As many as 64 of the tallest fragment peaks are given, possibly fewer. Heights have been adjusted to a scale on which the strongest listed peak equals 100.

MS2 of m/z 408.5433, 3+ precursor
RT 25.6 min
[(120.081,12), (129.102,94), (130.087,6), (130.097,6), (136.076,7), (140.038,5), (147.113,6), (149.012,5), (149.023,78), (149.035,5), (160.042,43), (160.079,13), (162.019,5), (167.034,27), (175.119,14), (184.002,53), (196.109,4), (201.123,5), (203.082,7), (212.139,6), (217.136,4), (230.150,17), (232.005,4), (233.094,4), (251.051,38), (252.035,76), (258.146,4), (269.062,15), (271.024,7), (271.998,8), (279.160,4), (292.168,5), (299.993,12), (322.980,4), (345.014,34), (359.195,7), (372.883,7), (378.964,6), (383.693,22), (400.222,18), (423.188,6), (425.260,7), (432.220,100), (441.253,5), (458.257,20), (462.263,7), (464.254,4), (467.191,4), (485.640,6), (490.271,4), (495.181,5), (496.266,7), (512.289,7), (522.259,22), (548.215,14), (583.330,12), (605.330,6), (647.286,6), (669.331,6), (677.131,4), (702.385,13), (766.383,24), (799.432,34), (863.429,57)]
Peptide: MTKPPFVM[Oxidation]EK, probability 0.99
PTMs: oxidation on M8
Elemental formula: C55H90N12O15S2
Theoretical neutral mass: 1222.6090 Da
Precursor mass error: -0.8 ppm
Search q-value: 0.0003
Protein match: Mitogen-activated protein kinase kinase kinase 20 (MAP3K20, Q9NYL2)
Taxon: Homo sapiens
Order not shown by the fragments: M1-T2, M8-E9
Labelled peaks:
[(120.081,12) = F immonium, (129.102,94) = y1-H2O, (130.087,6) = y1-NH3, (130.097,6) = unassigned, (136.076,7) = unassigned, (140.038,5) = unassigned, (147.113,6) = y1, (149.012,5) = unassigned, (149.023,78) = unassigned, (149.035,5) = unassigned, (160.042,43) = unassigned, (160.079,13) = unassigned, (162.019,5) = unassigned, (167.034,27) = unassigned, (175.119,14) = unassigned, (184.002,53) = unassigned, (196.109,4) = unassigned, (201.123,5) = unassigned, (203.082,7) = unassigned, (212.139,6) = unassigned, (217.136,4) = unassigned, (230.150,17) = unassigned, (232.005,4) = unassigned, (233.094,4) = b2, (251.051,38) = unassigned, (252.035,76) = unassigned, (258.146,4) = y2-H2O, (269.062,15) = unassigned, (271.024,7) = unassigned, (271.998,8) = unassigned, (279.160,4) = unassigned, (292.168,5) = unassigned, (299.993,12) = unassigned, (322.980,4) = unassigned, (345.014,34) = unassigned, (359.195,7) = unassigned, (372.883,7) = unassigned, (378.964,6) = unassigned, (383.693,22) = y6^2, (400.222,18) = y7-CH4SO^2, (423.188,6) = y3, (425.260,7) = unassigned, (432.220,100) = y7^2, (441.253,5) = unassigned, (458.257,20) = unassigned, (462.263,7) = unassigned, (464.254,4) = unassigned, (467.191,4) = unassigned, (485.640,6) = unassigned, (490.271,4) = unassigned, (495.181,5) = unassigned, (496.266,7) = y8^2, (512.289,7) = unassigned, (522.259,22) = y4, (548.215,14) = unassigned, (583.330,12) = unassigned, (605.330,6) = y5-CH4SO, (647.286,6) = unassigned, (669.331,6) = y5, (677.131,4) = unassigned, (702.385,13) = y6-CH4SO, (766.383,24) = y6, (799.432,34) = y7-CH4SO, (863.429,57) = y7]

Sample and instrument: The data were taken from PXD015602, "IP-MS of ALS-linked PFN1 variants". The material is from Homo sapiens. Digest: trypsin. MS instrument: Q Exactive | fragmentation: HCD.